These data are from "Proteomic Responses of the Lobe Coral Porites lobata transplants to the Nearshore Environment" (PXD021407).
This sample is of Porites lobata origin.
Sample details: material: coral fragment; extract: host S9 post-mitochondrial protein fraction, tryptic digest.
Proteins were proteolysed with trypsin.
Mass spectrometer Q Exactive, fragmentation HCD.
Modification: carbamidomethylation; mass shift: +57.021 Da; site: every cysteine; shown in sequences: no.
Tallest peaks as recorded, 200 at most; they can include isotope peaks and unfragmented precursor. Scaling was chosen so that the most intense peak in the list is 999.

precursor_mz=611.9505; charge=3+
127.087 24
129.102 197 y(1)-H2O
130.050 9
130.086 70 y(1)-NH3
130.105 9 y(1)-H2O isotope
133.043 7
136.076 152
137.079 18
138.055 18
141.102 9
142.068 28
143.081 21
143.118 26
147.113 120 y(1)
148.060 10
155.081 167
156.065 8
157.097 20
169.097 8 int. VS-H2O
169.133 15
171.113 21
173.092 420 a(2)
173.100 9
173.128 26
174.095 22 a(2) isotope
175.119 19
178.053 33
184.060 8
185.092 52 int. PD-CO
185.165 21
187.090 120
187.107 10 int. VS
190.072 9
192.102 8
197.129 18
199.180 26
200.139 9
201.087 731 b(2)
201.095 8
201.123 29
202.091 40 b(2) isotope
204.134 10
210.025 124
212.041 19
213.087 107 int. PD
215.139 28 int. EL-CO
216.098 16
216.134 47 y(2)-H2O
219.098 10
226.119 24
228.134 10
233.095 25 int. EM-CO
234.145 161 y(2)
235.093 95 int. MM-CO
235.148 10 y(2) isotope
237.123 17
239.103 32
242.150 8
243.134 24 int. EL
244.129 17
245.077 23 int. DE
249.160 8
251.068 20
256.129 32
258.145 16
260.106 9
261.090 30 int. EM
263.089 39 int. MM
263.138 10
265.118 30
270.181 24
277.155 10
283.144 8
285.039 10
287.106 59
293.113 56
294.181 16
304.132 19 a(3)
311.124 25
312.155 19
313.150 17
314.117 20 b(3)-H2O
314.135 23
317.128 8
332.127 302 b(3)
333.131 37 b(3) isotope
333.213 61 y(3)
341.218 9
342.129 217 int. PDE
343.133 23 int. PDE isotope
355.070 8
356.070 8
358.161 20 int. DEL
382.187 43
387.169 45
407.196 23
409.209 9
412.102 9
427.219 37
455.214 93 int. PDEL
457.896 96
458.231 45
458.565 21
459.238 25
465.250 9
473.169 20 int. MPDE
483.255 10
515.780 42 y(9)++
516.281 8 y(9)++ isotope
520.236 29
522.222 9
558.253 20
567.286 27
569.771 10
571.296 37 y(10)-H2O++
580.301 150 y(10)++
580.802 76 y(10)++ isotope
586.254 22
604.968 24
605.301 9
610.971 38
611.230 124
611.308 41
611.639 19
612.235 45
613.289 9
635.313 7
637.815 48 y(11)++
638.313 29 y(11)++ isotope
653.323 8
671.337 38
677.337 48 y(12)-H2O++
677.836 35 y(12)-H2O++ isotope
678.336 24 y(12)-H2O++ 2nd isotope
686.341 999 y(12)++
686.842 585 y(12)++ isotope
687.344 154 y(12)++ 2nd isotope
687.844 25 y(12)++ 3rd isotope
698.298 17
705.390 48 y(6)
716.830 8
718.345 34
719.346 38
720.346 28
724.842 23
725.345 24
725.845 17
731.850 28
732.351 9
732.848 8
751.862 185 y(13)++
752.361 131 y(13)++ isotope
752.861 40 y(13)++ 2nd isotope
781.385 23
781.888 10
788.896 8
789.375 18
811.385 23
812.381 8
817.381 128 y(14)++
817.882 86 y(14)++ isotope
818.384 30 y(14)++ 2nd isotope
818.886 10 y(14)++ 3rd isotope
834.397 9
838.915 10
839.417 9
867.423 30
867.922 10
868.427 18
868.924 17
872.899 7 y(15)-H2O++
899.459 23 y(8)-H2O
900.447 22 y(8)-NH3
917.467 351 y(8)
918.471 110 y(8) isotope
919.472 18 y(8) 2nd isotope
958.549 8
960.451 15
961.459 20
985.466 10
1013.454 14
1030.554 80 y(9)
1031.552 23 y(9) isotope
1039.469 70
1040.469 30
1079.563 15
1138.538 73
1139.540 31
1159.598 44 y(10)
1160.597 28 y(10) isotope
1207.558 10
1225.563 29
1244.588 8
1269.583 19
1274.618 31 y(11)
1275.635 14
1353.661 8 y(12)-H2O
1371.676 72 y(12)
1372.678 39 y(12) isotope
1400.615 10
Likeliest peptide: AEMMPDELPDRSEVSK
Probability correct: 99%
PTMs: none | Elemental formula: C75H124N20O29S2 | Precursor error: +0.7 ppm | Intensity explained: 68% | Cleavages seen: 11 of 15 | Protein: Thypedin (PLOB_00027377, A0ABN8NT82) | Location: 268-283 | Organism: Porites lobata | Neutral mass: 1832.830 Da | Order not fixed by the main ion series: A1-E2, P9-D10, R11-E13